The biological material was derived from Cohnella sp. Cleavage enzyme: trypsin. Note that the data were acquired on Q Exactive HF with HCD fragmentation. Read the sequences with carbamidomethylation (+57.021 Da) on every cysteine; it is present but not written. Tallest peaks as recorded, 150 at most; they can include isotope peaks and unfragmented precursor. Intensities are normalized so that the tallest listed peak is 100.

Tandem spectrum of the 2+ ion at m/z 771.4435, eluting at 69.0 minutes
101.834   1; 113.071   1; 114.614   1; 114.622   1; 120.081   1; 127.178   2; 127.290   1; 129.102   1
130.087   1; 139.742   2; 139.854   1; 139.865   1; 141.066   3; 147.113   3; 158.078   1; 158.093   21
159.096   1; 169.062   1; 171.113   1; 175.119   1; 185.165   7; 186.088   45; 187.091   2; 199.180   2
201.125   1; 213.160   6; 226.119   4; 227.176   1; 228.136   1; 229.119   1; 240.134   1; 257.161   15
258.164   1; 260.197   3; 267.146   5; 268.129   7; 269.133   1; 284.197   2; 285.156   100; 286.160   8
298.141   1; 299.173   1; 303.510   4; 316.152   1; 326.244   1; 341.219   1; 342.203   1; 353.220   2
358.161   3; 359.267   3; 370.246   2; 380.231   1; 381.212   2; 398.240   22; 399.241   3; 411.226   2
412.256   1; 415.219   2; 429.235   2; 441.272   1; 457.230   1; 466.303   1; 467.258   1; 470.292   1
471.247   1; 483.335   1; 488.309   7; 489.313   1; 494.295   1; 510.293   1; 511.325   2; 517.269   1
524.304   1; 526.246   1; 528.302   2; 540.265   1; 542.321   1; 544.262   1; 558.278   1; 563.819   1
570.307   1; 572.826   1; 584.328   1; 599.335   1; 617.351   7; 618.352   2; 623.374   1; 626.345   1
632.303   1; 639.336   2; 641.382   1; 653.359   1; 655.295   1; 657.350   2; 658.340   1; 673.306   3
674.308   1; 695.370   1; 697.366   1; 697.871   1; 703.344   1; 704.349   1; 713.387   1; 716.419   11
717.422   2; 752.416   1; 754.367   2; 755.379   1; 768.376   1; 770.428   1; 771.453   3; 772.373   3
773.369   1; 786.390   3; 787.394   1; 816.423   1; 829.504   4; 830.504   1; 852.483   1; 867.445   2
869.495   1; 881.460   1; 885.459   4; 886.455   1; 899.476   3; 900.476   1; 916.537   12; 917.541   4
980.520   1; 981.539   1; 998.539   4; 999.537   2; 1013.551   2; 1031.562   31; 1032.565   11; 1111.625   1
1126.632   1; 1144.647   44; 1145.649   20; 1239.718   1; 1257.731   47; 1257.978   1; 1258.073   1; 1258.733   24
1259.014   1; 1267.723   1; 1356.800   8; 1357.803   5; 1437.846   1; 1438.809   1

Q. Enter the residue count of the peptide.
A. Length: 14 residues.

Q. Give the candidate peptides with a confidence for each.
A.
1. NAVIIDSIVEEVLK | very high

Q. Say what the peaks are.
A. 129.10 (y1-H2O), 130.09 (y1-NH3), 147.11 (y1), 158.09 (a2), 159.10 (a2 iso1), 169.06 (b2-NH3), 171.11 (int AV), 185.17 (int VI-CO), 186.09 (b2), 187.09 (b2 iso1), 199.18 (int II-CO), 201.13 (int SI), 213.16 (int VI), 227.18 (int II), 229.12 (int ID), 257.16 (a3), 258.16 (a3 iso1), 260.20 (y2), 267.15 (b3-H2O), 268.13 (b3-NH3), 269.13 (b3-NH3 iso1), 284.20 (int AVI), 285.16 (b3), 286.16 (b3 iso1), 298.14 (int IDS-H2O), 316.15 (int IDS), 326.24 (int VII), 342.20 (int IID), 358.16 (int VEE), 359.27 (y3), 370.25 (a4), 380.23 (b4-H2O), 381.21 (b4-NH3), 398.24 (b4), 399.24 (b4 iso1), 415.22 (int DSIV), 429.24 (int IIDS), 441.27 (int VIID), 457.23 (int VEEV), 471.25 (int IVEE), 488.31 (y4), 489.31 (y4 iso1), 494.30 (b5-NH3), 511.33 (b5), 563.82 (y10-H2O^2), 572.83 (y10^2), 599.34 (y5-H2O), 617.35 (y5), 618.35 (y5 iso1), 626.35 (b6), 695.37 (b7-H2O), 713.39 (b7), 716.42 (y6), 717.42 (y6 iso1), 829.50 (y7), 830.50 (y7 iso1), 916.54 (y8), 917.54 (y8 iso1), 1013.55 (y9-H2O), 1031.56 (y9), 1032.57 (y9 iso1), 1126.63 (y10-H2O), 1144.65 (y10), 1145.65 (y10 iso1), 1239.72 (y11-H2O), 1257.73 (y11), 1258.73 (y11 iso1), 1356.80 (y12), 1357.80 (y12 iso1)

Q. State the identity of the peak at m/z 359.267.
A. For m/z 359.267, the assignment is y3: the last 3 residues (VLK), charge 1+.

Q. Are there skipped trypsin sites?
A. No missed cleavages.

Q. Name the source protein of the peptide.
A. L-lactate dehydrogenase (ldh, A0ABT6TG37, Cohnella hashimotonis), residues 95 to 108.

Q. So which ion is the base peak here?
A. Ion b3 is the peak at m/z 285.156: the first 3 residues (NAV), charge 1+.